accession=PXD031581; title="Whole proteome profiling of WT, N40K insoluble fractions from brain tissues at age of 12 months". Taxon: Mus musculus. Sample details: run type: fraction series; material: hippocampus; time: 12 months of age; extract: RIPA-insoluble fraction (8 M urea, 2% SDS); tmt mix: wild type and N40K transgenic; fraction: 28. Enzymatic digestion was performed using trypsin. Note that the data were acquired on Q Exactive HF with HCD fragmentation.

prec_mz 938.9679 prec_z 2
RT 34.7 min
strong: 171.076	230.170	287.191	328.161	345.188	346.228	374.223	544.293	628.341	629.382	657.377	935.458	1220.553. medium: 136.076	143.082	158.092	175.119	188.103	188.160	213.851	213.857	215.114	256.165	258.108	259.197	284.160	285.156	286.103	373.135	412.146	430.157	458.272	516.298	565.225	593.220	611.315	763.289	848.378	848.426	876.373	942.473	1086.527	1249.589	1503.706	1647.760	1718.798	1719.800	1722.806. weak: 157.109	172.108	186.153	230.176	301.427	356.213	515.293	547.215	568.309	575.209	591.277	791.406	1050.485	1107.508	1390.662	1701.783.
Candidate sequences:
1) (+229.16)-GSP(+15.99)GIP(+15.99)GDSGYP(+15.99)GLP(+15.99)GR (0.75)
Neutral mass: 1875.921 Da
Ion assignments: 175.119 = y1 | 345.188 = y3 | 458.272 = y4 | 515.293 = y5 | 628.341 = y6 | 791.406 = y7 | 848.426 = y8 | 935.458 = y9 | 1050.485 = y10 | 1107.508 = y11 | 1220.553 = y12 | 1390.662 = y14 | 1503.706 = y15 | 287.191 = b1 | 374.223 = b2 | 544.293 = b4 | 657.377 = b5 | 942.473 = b8 | 1086.527 = b10 | 1249.589 = b11 | 157.109 = y1-H2O | 158.092 = y1-NH3 | 215.114 = y2-NH3 | 328.161 = y3-NH3 | 611.315 = y6-NH3 | 356.213 = b2-H2O | 259.197 = a1 | 346.228 = a2 | 516.298 = a4 | 629.382 = a5 | 143.082 = int P(+15.99)G-CO | 171.076 = int P(+15.99)G | 258.108 = int SP(+15.99)G | 284.160 = int P(+15.99)GI | 286.103 = int P(+15.99)GD | 373.135 = int P(+15.99)GDS | 430.157 = int P(+15.99)GDSG | 593.220 = int P(+15.99)GDSGY | 136.076 = imm Y | 230.170 = tag ion